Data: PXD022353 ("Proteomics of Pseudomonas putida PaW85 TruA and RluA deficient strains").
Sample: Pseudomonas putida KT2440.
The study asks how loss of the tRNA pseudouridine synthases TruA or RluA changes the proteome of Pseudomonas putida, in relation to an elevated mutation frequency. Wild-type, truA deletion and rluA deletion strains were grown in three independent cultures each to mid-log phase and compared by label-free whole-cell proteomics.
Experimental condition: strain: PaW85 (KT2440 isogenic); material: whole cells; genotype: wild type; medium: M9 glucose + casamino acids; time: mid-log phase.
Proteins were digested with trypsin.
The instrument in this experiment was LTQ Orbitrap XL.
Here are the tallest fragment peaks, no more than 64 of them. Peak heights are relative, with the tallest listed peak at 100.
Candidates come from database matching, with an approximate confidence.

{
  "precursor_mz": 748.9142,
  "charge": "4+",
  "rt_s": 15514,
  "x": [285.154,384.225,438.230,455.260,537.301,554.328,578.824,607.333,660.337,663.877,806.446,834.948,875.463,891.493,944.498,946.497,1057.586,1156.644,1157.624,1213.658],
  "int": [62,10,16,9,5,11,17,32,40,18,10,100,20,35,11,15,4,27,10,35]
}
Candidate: GNLVAVISDGTAILGLGDLGPLASKPVMEGK
How sure: 90%
Alternative assignments: n/a
Modifications: none
Chemical formula: C132H226N34O42S
Monoisotopic mass: 2991.6315 Da
Precursor error: -1.3 ppm
Intensity explained: 95%
Bond coverage: 13 of 30
From protein: NADP-dependent malic enzyme (maeB, Q88CU5)
Organism: Pseudomonas putida
Order not shown by the fragments: G1-L3, I7-I13, L16-D18, P21-L22, S24-K25, P26-K31
Peak labels: 834.948 = y17++, 285.154 = b3, 660.337 = y6, 1213.658 = y12, 891.493 = y18++, 607.333 = y12++, 1156.644 = y11, 875.463 = y8, 663.877 = y13++, 578.824 = y11++, 438.230 = y8++, 946.497 = y9, 554.328 = b6, 806.446 = y16++, 384.225 = b4, 455.260 = b5, 537.301 = b6-NH3